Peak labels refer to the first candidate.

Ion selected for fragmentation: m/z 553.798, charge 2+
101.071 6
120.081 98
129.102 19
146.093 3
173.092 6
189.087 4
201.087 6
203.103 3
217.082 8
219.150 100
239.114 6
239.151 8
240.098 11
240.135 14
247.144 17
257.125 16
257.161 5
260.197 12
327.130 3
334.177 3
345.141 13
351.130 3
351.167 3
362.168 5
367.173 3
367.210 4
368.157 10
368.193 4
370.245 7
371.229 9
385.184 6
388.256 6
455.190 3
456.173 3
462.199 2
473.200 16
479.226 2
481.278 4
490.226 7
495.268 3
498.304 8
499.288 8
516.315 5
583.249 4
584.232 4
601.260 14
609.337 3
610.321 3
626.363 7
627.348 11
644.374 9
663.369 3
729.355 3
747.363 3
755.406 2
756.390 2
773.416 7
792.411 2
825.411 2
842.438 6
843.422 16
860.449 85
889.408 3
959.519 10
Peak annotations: y2 +KL 260.197; y3 +Q 388.256; y4 +Q 516.315; y5 +Q 644.374; y6 +E 773.416; y7 +S 860.449; y8 +V 959.519; b2 +FV 247.144; b3 +S 334.177; y3-H2O 370.245; y3-NH3 371.229; y4-H2O 498.304; y4-NH3 499.288; y5-NH3 627.348; y6-H2O 755.406; y6-NH3 756.390; y7-H2O 842.438; y7-NH3 843.422; a2 219.150; internal SE-CO 189.087; internal SE 217.082; internal QQ 257.125; internal QK 257.161; internal SEQ-H2O 327.130; internal SEQ 345.141; internal QQQ 385.184; internal SEQQ 473.200; immonium Q 101.071; immonium F 120.081
Best candidate: FVSEQQQKL 0.99
Molecular formula: C49H79N13O16
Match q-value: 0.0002
Source protein: Integrin alpha-3 (ITGA3, P26006)
Location: 631-639
Organism: Homo sapiens
Residues whose order the peaks leave open: K8-L9

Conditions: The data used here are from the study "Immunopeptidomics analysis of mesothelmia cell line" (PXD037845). The sample analysed here came from Homo sapiens. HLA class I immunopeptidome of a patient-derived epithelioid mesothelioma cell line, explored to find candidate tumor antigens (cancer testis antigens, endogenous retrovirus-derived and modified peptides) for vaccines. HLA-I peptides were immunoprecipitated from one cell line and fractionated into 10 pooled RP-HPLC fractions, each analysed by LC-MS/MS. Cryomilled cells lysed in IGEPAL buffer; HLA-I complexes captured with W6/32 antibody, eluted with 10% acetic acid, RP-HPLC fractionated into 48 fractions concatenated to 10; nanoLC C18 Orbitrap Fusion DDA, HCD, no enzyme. No protease digestion was performed before the peptides were measured. The instrument used was Orbitrap Fusion.